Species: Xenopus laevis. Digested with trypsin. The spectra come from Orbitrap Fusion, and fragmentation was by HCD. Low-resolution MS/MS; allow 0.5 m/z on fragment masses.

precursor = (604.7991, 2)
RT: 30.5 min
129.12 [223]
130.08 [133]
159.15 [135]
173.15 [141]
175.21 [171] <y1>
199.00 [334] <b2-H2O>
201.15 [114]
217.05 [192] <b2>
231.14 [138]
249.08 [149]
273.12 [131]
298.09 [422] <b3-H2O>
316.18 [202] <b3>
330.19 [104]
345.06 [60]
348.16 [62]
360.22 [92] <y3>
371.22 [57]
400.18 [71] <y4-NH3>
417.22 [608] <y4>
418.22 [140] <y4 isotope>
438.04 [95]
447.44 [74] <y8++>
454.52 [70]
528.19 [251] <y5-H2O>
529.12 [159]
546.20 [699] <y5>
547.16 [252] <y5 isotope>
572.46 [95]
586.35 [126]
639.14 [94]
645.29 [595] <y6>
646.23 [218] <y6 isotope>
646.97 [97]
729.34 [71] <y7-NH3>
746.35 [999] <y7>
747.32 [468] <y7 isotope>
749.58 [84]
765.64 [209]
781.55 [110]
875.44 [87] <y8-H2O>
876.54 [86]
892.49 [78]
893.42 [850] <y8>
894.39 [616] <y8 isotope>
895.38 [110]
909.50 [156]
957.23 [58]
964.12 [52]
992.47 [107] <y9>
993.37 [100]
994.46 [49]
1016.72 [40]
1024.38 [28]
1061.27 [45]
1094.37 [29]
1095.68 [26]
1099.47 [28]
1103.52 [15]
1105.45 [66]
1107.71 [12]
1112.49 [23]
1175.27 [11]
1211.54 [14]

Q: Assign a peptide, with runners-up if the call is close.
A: ESVFTVEGGQR (confidence 0.99)